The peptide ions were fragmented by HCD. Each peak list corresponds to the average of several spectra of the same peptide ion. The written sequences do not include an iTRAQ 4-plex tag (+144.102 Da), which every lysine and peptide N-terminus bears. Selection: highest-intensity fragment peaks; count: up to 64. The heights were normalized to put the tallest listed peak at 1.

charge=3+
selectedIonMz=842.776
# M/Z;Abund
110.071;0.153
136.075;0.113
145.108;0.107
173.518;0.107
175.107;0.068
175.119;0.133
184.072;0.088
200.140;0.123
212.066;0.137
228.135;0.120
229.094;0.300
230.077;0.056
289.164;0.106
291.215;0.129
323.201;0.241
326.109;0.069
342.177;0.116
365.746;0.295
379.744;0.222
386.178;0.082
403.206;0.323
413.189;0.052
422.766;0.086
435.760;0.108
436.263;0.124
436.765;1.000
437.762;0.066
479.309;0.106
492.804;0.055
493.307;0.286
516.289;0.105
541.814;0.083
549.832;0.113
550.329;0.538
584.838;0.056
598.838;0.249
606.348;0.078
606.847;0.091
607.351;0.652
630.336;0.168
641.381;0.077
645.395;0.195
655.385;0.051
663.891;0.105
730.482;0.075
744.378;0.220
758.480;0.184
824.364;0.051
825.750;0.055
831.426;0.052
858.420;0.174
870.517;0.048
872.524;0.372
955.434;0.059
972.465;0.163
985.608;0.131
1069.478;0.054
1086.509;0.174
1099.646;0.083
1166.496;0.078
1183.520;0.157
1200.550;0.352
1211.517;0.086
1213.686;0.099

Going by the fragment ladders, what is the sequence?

From precursor m/z 842.776 and charge 3+, the neutral mass comes to 2525.306 Da.

y series, read from the C-terminus, beginning at water plus a proton (19.018):
y1 175.119: +156.101 = R
y2 289.164: +114.045 = N
y3 403.206: +114.042 = N
y4 516.289: +113.083 = L/I
y5 630.336: +114.047 = N
y6 744.378: +114.042 = N
y7 858.420: +114.042 = N
y8 972.465: +114.045 = N
y9 1086.509: +114.044 = N
y10 1200.550: +114.041 = N
Last y ion to MH+: 1325.76 = an unresolved gap

b ions read from the N-terminal end; the starting point is a proton (1.007):
b ion 645.395: +644.388 = an unresolved gap
b ion 758.480: +113.085 = L/I
b ion 872.524: +114.044 = N
b ion 985.608: +113.084 = L/I
b ion 1099.646: +114.038 = N
b ion 1213.686: +114.040 = N

Given the precursor mass, the b ion at 1213.686 and the y ion at 1200.550 break bonds that are 113.08 apart: L/I

That gives [644.388]LNLNNLNNNNNNLNNR; these steps do not settle the rest. Mass does not tell L from I, so L stands for either.

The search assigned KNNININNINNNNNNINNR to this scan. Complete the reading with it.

- (itraq4)-K(itraq4)NN: calculated 644.385, observed 644.388
The whole peptide comes to 2525.305 Da, against 2525.306 measured.

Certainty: 0.99
Interpreted peaks: {"y1": 175.119, "y2": 289.164, "y3": 403.206, "y4": 516.289, "y5": 630.336, "y6": 744.378, "y7": 858.420, "y8": 972.465, "y9": 1086.509, "y10": 1200.550, "b3": 645.395, "b3^2+": 323.201, "b4": 758.480, "b4^2+": 379.744, "b5": 872.524, "b5^2+": 436.765, "b6": 985.608, "b6^2+": 493.307, "b7": 1099.646, "b7^2+": 550.329, "b8": 1213.686, "b8^2+": 607.351, "b9^2+": 663.891, "y3-17": 386.178, "y8-17": 955.434, "y9-17": 1069.478, "y10-17": 1183.520, "b7-17^2+": 541.814, "b8-17^2+": 598.838, "b9-17^2+": 655.385, "a4": 730.482, "int NI-28": 200.140, "int NI": 228.135, "int NN": 229.094, "int NNI": 342.177, "tag ion": 145.108}